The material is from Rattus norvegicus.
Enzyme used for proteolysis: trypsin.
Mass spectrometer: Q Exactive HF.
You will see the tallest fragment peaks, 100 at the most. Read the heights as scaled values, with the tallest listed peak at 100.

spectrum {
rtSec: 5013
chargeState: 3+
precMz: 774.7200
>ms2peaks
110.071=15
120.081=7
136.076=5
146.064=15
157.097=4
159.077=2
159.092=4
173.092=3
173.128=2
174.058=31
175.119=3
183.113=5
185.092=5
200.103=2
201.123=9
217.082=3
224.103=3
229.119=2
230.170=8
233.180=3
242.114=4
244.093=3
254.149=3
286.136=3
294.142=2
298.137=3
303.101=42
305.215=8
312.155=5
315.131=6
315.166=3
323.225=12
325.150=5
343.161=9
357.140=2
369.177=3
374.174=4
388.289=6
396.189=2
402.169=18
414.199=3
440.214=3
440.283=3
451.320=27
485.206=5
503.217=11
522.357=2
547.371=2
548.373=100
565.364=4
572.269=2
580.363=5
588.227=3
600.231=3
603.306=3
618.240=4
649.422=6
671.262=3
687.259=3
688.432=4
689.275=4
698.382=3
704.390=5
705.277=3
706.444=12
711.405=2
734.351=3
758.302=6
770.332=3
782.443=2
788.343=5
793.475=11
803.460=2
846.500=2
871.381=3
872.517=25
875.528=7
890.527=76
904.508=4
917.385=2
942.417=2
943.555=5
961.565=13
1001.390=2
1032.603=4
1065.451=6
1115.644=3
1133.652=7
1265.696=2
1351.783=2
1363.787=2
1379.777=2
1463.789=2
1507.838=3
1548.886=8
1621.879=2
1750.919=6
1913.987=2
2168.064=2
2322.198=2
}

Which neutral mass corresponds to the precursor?
2321.138 Da, obtained as 3 × (m/z − 1.00728).

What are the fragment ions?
{"146.064": "a1", "157.097": "int(PS-CO)", "159.077": "int(SA)", "173.092": "int(TA)", "173.128": "int(VT-CO)", "174.058": "b1", "183.113": "int(VT-H2O)", "185.092": "int(PS)", "200.103": "int(AQ)", "201.123": "int(VT)", "217.082": "int(TD)", "224.103": "int(PSG-H2O)", "229.119": "int(EV)", "242.114": "int(PSG)", "244.093": "int(QD)", "303.101": "b2", "305.215": "intact tag", "315.131": "int(AQD)", "343.161": "int(PSGT)", "374.174": "a3", "402.169": "b3", "414.199": "int(QDAV)", "440.214": "int(PSGTP)", "451.320": "y1", "485.206": "b4-H2O", "503.217": "b4", "548.373": "y2", "600.231": "b5-H2O", "618.240": "b5", "649.422": "y3", "688.432": "y4-H2O", "705.277": "b6", "706.444": "y4", "758.302": "b7-H2O", "793.475": "y5", "872.517": "y6-H2O", "890.527": "y6", "943.555": "y7-H2O", "961.565": "y7", "1001.390": "b9-H2O", "1032.603": "y8", "1115.644": "y9-H2O", "1133.652": "y9"}

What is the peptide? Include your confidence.
[+42.0106]-MEVTDSAQDAVTAAPSGTPK[+304.2071] (99%)

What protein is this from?
GRIP and coiled-coil domain-containing protein 2 (Gcc2, A0A0H2UH94), residues 1 to 20.

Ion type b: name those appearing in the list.
b1, b2, b3, b4, b5 and b6.

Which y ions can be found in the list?
y1, y2, y3, y4, y5, y6, y7, y8 and y9.

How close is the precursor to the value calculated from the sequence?
Expected m/z 774.7200; deviation 0.0 ppm.